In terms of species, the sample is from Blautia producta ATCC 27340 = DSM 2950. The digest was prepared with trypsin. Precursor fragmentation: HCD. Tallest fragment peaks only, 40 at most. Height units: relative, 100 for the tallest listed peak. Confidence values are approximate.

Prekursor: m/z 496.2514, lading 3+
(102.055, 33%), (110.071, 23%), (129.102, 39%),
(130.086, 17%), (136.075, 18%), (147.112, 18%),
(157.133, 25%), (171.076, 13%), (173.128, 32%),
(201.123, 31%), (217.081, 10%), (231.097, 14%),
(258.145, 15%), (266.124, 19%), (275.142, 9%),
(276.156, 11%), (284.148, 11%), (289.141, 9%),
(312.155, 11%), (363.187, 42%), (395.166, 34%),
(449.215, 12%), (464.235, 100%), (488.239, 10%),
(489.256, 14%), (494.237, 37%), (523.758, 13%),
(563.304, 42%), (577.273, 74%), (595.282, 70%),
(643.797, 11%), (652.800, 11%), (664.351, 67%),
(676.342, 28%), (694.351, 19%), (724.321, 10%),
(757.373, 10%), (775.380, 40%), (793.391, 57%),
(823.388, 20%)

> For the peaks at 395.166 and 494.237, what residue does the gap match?
The gap amounts to 99.071; the matching residue is valine (V) at residue mass 99.068.

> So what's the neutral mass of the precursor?
1485.732 Da, which is the difference m/z − 1.00728 multiplied by 3.

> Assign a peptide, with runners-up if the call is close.
GAHEVTVETVTSEK (prob. 99%)

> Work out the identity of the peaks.
immonium E = 102.055, immonium H = 110.071, y1-H2O = 129.102, y1-NH3 = 130.086, y1 = 147.112, internal VT-CO = 173.128, internal VT = 201.123, internal SE = 217.081, internal ET = 231.097, y2-H2O = 258.145, b3 = 266.124, y2 = 276.156, b6-H2O 2+ = 289.141, y3 = 363.187, b4 = 395.166, y4 = 464.235, b5 = 494.237, y5 = 563.304, b6-H2O = 577.273, b6 = 595.282, y6 = 664.351, b7-H2O = 676.342, b7 = 694.351, y7-H2O = 775.380, y7 = 793.391, b8 = 823.388